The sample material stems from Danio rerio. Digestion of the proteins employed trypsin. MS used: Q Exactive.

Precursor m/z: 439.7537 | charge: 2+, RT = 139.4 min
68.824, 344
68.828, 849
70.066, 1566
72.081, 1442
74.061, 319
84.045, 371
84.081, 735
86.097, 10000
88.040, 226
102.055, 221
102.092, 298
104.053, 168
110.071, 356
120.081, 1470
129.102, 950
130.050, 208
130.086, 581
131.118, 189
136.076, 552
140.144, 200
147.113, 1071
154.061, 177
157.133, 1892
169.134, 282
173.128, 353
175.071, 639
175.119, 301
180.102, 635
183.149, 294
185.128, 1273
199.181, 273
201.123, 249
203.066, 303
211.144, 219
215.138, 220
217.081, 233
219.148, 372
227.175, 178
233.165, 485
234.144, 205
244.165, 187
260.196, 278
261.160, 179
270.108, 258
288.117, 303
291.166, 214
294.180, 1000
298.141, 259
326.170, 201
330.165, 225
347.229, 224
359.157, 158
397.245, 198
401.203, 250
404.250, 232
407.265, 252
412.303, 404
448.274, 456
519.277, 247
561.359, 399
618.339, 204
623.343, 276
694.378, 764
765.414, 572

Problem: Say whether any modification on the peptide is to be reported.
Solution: No reportable modification.

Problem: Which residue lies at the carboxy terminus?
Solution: Residue: lysine (K).

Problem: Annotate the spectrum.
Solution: y1 +K = 147.113, y2 +F = 294.180, y3 +L = 407.265, y5 +SE = 623.343, y6 +A = 694.378, y7 +A = 765.414, b2 +LA = 185.128, y1-18 = 129.102, y1-17 = 130.086, y4-17 = 519.277, a2 = 157.133, internal SE = 217.081, internal LF-28 = 233.165, internal LF = 261.160, internal ASE-18 = 270.108, internal ASE = 288.117, internal SEL = 330.165, internal AASE = 359.157, internal ASEL = 401.203, immonium E-18 = 84.045, immonium K-17 = 84.081, immonium L/I = 86.097, immonium E = 102.055, immonium F = 120.081

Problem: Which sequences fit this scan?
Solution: {"LAASELFK": 0.99}